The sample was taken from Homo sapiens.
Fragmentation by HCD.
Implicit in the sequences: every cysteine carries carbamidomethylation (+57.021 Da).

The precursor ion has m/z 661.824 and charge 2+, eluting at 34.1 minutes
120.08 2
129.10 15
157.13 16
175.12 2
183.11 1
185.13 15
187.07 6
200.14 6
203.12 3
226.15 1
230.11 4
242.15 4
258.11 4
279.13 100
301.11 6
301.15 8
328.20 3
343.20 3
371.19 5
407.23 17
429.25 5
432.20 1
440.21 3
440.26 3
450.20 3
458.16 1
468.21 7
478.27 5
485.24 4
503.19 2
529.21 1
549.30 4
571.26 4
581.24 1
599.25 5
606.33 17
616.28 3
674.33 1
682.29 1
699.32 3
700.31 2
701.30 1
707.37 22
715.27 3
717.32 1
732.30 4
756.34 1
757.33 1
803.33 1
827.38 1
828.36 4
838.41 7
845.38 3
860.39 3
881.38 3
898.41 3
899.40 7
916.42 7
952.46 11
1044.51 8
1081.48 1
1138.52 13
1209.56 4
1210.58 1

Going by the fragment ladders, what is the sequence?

The precursor at m/z 661.824, charge 2+, has a neutral mass of 1321.633 Da.

For the y series, read from the C-terminus and start from water plus a proton (19.018):
y2 279.13: +260.11 = a gap that may be L/I + M(+15.99), or P + Y (this step gives no order)
y3 407.23: +128.10 = K
y4 478.27: +71.04 = A
y5 549.30: +71.03 = A
y6 606.33: +57.03 = G
y7 707.37: +101.04 = T
y8 838.41: +131.04 = M
y9 952.46: +114.05 = N
y10 1081.48: +129.02 = E
y11 1138.52: +57.04 = G
y12 1209.56: +71.04 = A
Spacing between the final y ion and MH+: 113.08 = L/I

b ions read from the N-terminal end; the starting point is a proton (1.007):
b2 185.13: +184.12 = a gap that may be A + L/I (this step gives no order)
b3 242.15: +57.02 = G
b4 371.19: +129.04 = E
b5 485.24: +114.05 = N
b6 616.28: +131.04 = M
b7 717.32: +101.04 = T
b(n) 845.38: +128.06 = a gap that may be Q, or A + G (this step gives no order)
b(n) 916.42: +71.04 = A
b(n) 1044.51: +128.09 = K
Between the last b ion and the whole peptide (MH+ - H2O): 260.12 = a gap that may be L/I + M(+15.99), or P + Y (this step gives no order)

Partial sequence: LAGENMTGAAK<gap 260.11>. I and L are not distinguished.

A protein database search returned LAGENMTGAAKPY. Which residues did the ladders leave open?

The gap of 260.11 is PY, calculated 260.116.
Calculated mass 1321.634 Da; observed 1321.633 Da.

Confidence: 99%
Ions assigned: a2+ = 157.13, b2+ = 185.13, int(GE) = 187.07, int(AK) = 200.14, int(KP) = 226.15, int(TGA) = 230.11, b3+ = 242.15, int(AGE) = 258.11, y2+ = 279.13, int(GEN) = 301.11, int(TGAA) = 301.15, int(GAAK) = 328.20, a4+ = 343.20, b4+ = 371.19, y3+ = 407.23, b5-NH3+ = 468.21, y4+ = 478.27, b5+ = 485.24, y5+ = 549.30, b6-NH3+ = 599.25, y6+ = 606.33, b6+ = 616.28, b7-H2O+ = 699.32, b7-NH3+ = 700.31, y7+ = 707.37, b7+ = 717.32, b8-H2O+ = 756.34, b8-NH3+ = 757.33, b9-H2O+ = 827.38, b9-NH3+ = 828.36, y8+ = 838.41, b9+ = 845.38, b10-H2O+ = 898.41, b10-NH3+ = 899.40, b10+ = 916.42, y9+ = 952.46, b11+ = 1044.51, y10+ = 1081.48, y11+ = 1138.52, y12+ = 1209.56